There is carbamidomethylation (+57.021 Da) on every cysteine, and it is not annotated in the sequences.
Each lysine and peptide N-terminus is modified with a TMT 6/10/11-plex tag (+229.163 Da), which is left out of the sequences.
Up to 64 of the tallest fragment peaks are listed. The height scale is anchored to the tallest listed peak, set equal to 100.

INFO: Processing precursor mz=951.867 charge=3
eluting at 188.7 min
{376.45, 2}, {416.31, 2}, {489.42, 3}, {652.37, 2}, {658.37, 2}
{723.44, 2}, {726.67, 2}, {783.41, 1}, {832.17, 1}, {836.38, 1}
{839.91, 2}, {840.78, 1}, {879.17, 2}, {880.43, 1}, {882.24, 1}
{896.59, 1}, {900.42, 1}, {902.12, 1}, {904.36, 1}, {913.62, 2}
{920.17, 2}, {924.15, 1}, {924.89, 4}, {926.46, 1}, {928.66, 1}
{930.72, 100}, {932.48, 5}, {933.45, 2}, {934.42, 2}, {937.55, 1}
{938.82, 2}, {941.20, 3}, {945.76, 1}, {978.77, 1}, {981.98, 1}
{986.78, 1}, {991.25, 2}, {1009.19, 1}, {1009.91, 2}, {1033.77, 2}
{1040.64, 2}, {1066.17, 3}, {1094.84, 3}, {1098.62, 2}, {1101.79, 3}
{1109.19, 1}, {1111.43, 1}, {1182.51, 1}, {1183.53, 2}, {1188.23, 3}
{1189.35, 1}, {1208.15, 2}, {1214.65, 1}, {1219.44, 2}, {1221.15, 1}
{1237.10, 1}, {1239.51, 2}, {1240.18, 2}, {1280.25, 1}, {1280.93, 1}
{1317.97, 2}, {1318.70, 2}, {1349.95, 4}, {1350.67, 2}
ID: ADLEM[+15.9949]QIENLKEELAYLK, 90%
PTMs: oxidation on M5 | Molecular formula: C119[13C]12H216N25[15N]3O39S | Calculated mass: 2852.5814 Da | Bonds covered: 8 of 17 | Taxon: Homo sapiens | Precursor neutral mass: 2852.579 Da
Annotation: 376.45 -> y1 +K, 489.42 -> y2 +L, 1094.84 -> y7, 726.67 -> y8²⁺ +K, 1098.62 -> y14²⁺, 416.31 -> b2 +AD, 1066.17 -> b14²⁺, 1101.79 -> b15²⁺ +A, 1183.53 -> b16²⁺ +Y

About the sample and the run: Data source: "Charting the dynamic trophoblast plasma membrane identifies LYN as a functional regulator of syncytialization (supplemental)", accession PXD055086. Species of origin: Homo sapiens. Sample details: extract: streptavidin enrichment of proximity-biotinylated plasma membrane proteins. Protease for the digest: trypsin. Acquisition: CID on Orbitrap Fusion Lumos. The fragment scans are low resolution (about ±0.5 m/z).